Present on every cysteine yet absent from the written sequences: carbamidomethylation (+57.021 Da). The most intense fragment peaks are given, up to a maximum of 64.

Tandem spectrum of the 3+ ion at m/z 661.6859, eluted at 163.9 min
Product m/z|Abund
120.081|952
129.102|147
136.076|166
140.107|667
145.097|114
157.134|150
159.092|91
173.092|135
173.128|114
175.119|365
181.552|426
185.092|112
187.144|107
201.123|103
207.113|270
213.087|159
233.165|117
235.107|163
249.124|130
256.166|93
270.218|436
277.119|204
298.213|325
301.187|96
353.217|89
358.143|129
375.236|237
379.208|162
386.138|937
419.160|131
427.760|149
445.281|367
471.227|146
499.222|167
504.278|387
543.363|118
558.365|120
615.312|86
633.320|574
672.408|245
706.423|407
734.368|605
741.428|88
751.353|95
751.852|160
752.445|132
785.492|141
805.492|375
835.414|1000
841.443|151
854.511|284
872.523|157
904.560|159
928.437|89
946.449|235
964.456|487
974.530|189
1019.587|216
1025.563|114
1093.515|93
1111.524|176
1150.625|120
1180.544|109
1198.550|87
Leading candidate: K[+56.0262]LFIGGLSFETTEESLR - 0.70; [+56.0262]-KLFIGGLSFETTEESLR - 0.10
Localization is not certain.
Neutral mass: 1982.036 Da
Labelled peaks (top candidate): y1 = 175.119, y3 = 375.236, y4 = 504.278, y5 = 633.320, y6 = 734.368, y7 = 835.414, y8 = 964.456, y9 = 1111.524, y10 = 1198.550, b2 = 298.213, b3 = 445.281, b4 = 558.365, b6 = 672.408, b7 = 785.492, b8 = 872.523, b9 = 1019.587, y5-H2O = 615.312, y8-H2O = 946.449, y9-H2O = 1093.515, y10-H2O = 1180.544, b8-H2O = 854.511, b8-H2O^2 = 427.760, a1 = 157.134, a2 = 270.218, LS-CO internal = 173.128, LS internal = 201.123, SF-CO internal = 207.113, SF internal = 235.107, FE-CO internal = 249.124, FE internal = 277.119, imm F = 120.081

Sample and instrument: Species listed for the study: Escherichia coli and Homo sapiens. The sample: strain: A549; material: cells; treatment: 4% formaldehyde fixation; dose: 1 mM labeling reagent; time: 30 min labeling; medium: Ham's F-12K with 10% FBS. Digest: trypsin. Measured on Orbitrap Eclipse (HCD).